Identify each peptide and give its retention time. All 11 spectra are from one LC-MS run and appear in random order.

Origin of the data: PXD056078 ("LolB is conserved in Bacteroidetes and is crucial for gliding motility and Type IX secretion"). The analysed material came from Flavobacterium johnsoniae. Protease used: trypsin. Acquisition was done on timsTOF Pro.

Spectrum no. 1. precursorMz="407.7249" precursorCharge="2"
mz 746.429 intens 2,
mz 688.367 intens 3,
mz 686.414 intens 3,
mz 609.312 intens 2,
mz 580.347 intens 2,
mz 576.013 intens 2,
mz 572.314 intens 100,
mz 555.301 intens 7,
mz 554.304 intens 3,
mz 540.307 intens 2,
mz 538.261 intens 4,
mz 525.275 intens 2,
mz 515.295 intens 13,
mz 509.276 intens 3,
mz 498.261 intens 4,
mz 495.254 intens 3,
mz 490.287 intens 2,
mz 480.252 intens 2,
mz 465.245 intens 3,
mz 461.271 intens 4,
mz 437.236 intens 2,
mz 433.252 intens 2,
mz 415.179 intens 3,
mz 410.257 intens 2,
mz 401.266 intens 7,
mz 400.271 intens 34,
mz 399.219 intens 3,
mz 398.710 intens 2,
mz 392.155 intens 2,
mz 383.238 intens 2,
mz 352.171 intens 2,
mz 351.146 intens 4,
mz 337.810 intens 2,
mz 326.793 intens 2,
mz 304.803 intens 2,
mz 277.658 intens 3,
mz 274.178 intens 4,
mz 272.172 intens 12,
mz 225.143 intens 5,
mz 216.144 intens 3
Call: EIGDKPR, probability 99%
Fragment ions: y2 (272.172) | y5-H2O++ (277.658) | y3-NH3 (383.238) | prec-NH3++ (399.219) | y3 (400.271) | b4 (415.179) | y4-NH3 (498.261) | y4 (515.295) | b5-H2O (525.275) | y5-H2O (554.304) | y5 (572.314)
tR = 0.3 min

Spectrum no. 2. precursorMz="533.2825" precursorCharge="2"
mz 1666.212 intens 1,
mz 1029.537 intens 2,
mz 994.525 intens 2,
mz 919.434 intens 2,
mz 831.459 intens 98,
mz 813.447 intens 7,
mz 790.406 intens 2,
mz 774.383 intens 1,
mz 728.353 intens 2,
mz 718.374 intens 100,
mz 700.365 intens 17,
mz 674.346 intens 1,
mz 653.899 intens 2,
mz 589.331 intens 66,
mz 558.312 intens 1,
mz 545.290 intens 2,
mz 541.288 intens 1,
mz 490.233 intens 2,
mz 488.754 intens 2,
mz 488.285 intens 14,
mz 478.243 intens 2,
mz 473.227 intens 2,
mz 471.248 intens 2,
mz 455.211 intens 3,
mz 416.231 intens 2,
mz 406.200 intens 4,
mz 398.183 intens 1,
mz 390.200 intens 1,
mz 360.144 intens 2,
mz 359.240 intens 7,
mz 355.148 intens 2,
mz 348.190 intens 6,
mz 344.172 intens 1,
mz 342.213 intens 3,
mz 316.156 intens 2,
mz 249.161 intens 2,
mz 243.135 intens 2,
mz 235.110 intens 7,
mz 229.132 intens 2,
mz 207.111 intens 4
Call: AYIETEIAR, probability 99%
Fragment ions: a2 (207.111) | y2-NH3 (229.132) | b2 (235.110) | int(IE) (243.135) | y3-NH3 (342.213) | b3 (348.190) | y3 (359.240) | int(YIE) (406.200) | y7++ (416.231) | y4-NH3 (471.248) | int(IETE) (473.227) | y4 (488.285) | y8-H2O++ (488.754) | y5 (589.331) | y6-H2O (700.365) | y6 (718.374) | y7-H2O (813.447) | y7 (831.459) | y8 (994.525)
tR = 26.1 min

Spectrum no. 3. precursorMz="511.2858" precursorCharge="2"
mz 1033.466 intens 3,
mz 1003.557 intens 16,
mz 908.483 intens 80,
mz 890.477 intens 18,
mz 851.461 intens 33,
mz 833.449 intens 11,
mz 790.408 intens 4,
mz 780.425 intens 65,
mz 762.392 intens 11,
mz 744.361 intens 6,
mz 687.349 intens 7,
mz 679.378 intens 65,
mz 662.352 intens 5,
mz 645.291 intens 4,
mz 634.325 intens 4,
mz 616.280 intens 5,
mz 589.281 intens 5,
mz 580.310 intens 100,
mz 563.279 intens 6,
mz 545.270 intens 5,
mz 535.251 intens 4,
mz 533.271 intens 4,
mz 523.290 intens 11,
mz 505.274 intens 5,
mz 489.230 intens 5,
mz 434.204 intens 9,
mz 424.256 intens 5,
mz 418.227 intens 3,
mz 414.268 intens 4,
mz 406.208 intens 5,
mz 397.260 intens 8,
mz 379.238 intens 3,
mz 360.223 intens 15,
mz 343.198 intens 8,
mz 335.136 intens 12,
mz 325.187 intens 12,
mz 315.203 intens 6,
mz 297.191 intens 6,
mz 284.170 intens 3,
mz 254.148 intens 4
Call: LGATVGYNVK, probability 99%
Fragment ions: a4 (315.203) | b4-H2O (325.187) | int(GYN) (335.136) | b4 (343.198) | y3 (360.223) | b5-H2O (424.256) | int(VGYN) (434.204) | y4-H2O (505.274) | y4 (523.290) | y5-NH3 (563.279) | y5 (580.310) | b7 (662.352) | y6 (679.378) | y7 (780.425) | y8-H2O (833.449) | y8 (851.461) | y9-H2O (890.477) | y9 (908.483)
tR = 22.8 min

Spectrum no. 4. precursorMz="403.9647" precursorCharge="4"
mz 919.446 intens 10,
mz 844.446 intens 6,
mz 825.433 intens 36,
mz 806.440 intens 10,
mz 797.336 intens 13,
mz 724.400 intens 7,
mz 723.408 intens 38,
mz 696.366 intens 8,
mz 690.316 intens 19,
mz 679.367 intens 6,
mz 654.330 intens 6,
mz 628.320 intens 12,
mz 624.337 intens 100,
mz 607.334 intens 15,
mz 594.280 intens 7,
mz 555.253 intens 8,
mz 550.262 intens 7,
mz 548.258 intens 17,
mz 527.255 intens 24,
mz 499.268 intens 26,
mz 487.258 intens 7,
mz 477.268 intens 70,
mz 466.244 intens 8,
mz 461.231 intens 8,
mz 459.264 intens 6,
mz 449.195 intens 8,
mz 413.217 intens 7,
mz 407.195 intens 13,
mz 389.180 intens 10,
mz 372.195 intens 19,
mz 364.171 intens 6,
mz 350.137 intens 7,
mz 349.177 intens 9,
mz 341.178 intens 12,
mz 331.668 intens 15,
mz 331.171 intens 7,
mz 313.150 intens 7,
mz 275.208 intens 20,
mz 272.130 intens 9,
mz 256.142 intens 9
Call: YKDPWVTVFSDKK, probability 99%
Fragment ions: y2 (275.208) | int(FSD) (350.137) | b3-H2O (389.180) | b3 (407.195) | y4-H2O (459.264) | y4 (477.268) | y5 (624.337) | b5 (690.316) | y6 (723.408) | y7-H2O (806.440)
tR = 34.2 min

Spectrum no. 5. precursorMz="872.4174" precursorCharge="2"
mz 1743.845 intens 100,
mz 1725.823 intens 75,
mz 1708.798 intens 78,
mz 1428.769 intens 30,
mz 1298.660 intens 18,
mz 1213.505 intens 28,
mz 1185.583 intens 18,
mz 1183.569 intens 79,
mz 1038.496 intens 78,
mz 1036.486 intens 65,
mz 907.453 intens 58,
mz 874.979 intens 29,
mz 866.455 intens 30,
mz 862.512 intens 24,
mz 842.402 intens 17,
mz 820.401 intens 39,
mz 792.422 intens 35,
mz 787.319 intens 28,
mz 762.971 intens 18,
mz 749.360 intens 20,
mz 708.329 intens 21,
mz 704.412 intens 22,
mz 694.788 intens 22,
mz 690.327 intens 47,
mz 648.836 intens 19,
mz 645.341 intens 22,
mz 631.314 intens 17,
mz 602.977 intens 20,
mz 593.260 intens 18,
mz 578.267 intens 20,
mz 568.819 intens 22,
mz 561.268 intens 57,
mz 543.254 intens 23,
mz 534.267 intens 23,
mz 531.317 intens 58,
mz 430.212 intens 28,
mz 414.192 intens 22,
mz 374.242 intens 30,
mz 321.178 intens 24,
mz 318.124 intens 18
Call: MTTNLFEDFNPISSK, probability 99%
Fragment ions: y3 (321.178) | y5 (531.317) | b5-H2O (543.254) | b5 (561.268) | y11++ (648.836) | b6-H2O (690.327) | b6 (708.329) | y7 (792.422) | y8 (907.453) | y9 (1036.486) | y10 (1183.569) | b10 (1213.505)
tR = 49.7 min

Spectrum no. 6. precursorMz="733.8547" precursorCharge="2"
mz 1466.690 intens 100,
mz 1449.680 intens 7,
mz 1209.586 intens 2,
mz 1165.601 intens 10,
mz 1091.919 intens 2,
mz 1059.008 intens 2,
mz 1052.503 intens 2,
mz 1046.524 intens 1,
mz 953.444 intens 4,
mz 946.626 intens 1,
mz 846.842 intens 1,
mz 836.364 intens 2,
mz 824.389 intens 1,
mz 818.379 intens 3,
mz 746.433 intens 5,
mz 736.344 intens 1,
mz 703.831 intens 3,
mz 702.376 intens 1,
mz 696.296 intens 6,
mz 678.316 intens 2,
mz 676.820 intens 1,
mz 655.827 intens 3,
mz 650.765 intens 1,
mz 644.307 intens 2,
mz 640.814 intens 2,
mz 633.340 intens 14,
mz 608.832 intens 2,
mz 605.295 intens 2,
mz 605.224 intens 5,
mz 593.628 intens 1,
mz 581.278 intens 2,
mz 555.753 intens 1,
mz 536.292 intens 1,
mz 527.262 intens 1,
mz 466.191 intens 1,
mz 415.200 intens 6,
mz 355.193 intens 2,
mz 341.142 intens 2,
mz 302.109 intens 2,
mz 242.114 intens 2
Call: WDLVEKDTMSSR, probability 99%
Fragment ions: b2 (302.109) | b3 (415.200) | y5 (581.278) | y11++ (640.814) | y6 (696.296) | y7 (824.389) | y8 (953.444) | y9 (1052.503) | y10 (1165.601)
tR = 28.1 min

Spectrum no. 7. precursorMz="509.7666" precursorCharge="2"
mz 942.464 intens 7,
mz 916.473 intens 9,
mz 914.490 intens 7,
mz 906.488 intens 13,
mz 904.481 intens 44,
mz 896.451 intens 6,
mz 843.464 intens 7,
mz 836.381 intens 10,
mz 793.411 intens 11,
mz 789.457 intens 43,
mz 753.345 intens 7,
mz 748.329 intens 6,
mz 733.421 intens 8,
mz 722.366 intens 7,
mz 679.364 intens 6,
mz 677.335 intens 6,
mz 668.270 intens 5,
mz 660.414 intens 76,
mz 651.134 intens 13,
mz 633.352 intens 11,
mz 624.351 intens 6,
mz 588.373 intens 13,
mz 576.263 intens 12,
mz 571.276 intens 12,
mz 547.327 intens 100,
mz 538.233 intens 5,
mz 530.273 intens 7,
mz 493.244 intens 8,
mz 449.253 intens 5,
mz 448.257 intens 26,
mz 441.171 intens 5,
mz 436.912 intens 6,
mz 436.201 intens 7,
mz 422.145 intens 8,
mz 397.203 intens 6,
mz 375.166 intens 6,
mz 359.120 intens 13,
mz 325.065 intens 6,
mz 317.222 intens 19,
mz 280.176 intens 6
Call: NDEIVMLGK, probability 99%
Fragment ions: y3 (317.222) | b3 (359.120) | y4 (448.257) | y5 (547.327) | b5 (571.276) | y6 (660.414) | y7 (789.457) | y8 (904.481)
tR = 31.0 min

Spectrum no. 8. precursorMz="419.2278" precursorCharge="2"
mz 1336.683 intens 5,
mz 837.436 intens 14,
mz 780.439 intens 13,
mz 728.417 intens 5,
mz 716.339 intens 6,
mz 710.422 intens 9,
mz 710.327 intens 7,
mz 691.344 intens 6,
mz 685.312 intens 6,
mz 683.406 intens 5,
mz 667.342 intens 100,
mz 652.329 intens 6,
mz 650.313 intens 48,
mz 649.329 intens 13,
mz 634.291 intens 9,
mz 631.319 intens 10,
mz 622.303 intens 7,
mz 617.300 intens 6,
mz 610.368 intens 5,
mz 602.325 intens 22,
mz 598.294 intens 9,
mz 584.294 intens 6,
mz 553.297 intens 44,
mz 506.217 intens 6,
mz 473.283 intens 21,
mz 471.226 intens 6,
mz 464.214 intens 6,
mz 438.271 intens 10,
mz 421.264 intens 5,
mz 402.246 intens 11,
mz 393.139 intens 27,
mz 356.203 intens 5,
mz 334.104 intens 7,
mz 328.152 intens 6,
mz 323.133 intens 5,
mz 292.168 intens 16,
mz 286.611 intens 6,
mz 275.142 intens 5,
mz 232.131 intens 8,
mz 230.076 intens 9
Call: GLNDYKK, probability 98%
Fragment ions: int(ND) (230.076) | int(YK) (292.168) | int(NDY) (393.139) | y3 (438.271) | y4 (553.297) | y5-H2O (649.329) | y5-NH3 (650.313) | y5 (667.342) | b6 (691.344) | y6 (780.439)
tR = 8.8 min

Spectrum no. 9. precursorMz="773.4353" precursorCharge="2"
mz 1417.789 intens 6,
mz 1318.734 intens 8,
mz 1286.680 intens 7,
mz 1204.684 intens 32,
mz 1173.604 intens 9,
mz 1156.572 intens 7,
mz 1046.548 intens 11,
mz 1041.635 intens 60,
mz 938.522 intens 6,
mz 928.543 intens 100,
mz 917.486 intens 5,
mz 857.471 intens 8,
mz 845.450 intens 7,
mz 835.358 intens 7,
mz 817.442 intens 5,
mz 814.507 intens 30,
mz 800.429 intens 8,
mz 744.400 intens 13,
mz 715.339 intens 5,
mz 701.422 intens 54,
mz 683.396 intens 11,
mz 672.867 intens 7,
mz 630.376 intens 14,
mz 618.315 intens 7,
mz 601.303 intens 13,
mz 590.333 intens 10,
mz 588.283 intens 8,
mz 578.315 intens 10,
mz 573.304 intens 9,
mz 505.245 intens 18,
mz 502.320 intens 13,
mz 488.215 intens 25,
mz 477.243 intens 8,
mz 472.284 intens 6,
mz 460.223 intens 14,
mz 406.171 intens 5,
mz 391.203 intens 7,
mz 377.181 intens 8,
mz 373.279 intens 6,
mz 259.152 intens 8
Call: GAVNYINLAQEIIK, probability 99%
Fragment ions: y3 (373.279) | int(VNY) (377.181) | a5 (477.243) | b5-NH3 (488.215) | y4 (502.320) | b5 (505.245) | a6 (590.333) | b6-NH3 (601.303) | b6 (618.315) | y5 (630.376) | y6-H2O (683.396) | y6 (701.422) | b7-NH3 (715.339) | y7 (814.507) | b8 (845.450) | y8 (928.543) | y9 (1041.635) | b11-NH3 (1156.572) | b11 (1173.604) | y10 (1204.684) | b12 (1286.680) | y11 (1318.734) | y12 (1417.789)
tR = 51.8 min

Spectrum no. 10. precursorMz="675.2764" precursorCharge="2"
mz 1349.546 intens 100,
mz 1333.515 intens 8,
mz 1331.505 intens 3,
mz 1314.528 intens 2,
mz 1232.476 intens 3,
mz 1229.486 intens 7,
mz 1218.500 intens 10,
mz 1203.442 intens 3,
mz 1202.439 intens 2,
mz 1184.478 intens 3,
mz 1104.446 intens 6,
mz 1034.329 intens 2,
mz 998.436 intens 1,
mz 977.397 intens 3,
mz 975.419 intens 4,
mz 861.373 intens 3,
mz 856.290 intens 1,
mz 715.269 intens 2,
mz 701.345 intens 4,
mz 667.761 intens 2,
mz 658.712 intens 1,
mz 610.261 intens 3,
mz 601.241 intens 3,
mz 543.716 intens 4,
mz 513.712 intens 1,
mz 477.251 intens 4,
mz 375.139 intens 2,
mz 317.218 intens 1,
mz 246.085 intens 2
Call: MNENC(cam)SHC(cam)GLK, probability 99%
Fragment ions: y3 (317.218) | b3 (375.139) | y4 (477.251) | y10-NH3++ (601.241) | y6 (701.345) | y7 (861.373) | y8 (975.419) | y9 (1104.446) | b10 (1203.442) | y10 (1218.500) | prec (1349.546)
tR = 9.8 min

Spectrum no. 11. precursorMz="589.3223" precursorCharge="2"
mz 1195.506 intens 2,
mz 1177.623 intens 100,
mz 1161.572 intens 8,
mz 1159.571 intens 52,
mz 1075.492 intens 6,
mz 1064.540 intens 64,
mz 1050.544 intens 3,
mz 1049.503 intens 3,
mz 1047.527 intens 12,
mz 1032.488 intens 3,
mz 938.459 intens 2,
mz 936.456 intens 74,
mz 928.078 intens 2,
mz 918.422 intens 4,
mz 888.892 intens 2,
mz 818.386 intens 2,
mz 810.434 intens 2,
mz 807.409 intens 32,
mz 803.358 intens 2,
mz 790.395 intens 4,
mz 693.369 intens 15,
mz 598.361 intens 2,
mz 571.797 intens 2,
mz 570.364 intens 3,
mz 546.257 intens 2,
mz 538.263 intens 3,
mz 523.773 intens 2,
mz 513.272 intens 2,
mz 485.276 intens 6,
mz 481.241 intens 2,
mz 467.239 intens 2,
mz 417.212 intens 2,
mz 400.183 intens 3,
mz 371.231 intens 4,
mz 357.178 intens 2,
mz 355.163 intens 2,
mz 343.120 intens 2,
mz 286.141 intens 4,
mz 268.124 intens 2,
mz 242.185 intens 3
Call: IKENLYNQR, probability 99%
Fragment ions: b2 (242.185) | int(ENL) (357.178) | b3 (371.231) | b4 (485.276) | y8-H2O++ (523.773) | a5 (570.364) | b5 (598.361) | y5 (693.369) | y6-NH3 (790.395) | y6 (807.409) | y7 (936.456) | y8-NH3 (1047.527) | y8 (1064.540)
tR = 14.2 min